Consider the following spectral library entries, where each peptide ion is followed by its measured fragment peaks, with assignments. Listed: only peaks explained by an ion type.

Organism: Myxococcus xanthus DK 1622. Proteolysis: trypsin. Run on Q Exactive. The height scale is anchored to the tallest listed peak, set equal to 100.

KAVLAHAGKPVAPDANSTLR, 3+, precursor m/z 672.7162
141.103; 4 (b3-H2O++)
169.134; 25 (internal-PV-CO)
175.119; 18 (y1)
183.114; 5 (b2-NH3)
186.125; 5 (y3-H2O++)
197.128; 20 (internal-PV)
200.140; 8 (b2)
209.103; 18 (internal-AH)
213.088; 6 (internal-PD)
257.162; 6 (internal-AGK)
268.166; 17 (internal-PVA)
280.142; 6 (internal-AHA)
281.198; 6 (b3-H2O)
288.204; 6 (y2)
299.210; 7 (b3)
322.190; 5 (internal-LAH)
394.220; 11 (internal-HAGK)
412.294; 8 (b4)
437.225; 29 (y8++)
438.774; 14 (b9++)
472.743; 8 (y9++)
476.285; 6 (y4)
483.330; 11 (b5)
536.840; 5 (b11++)
563.340; 6 (b12-H2O++)
570.805; 9 (y11++)
572.358; 16 (b12++)
590.336; 7 (y5)
620.394; 11 (b6)
661.364; 36 (y6)
691.425; 12 (b7)
698.885; 4 (y14++)
748.440; 12 (b8)
767.405; 9 (y15++)
767.911; 10 (y15++ 13C)
776.390; 17 (y7)
802.935; 7 (y16++)
859.468; 10 (y17++)
873.440; 100 (y8)
876.547; 18 (b9)
909.018; 6 (y18++)
944.475; 43 (y9)
1043.550; 8 (y10)
1140.600; 53 (y11)
1143.709; 9 (b12)
1325.734; 5 (y13)
Confidence: near certain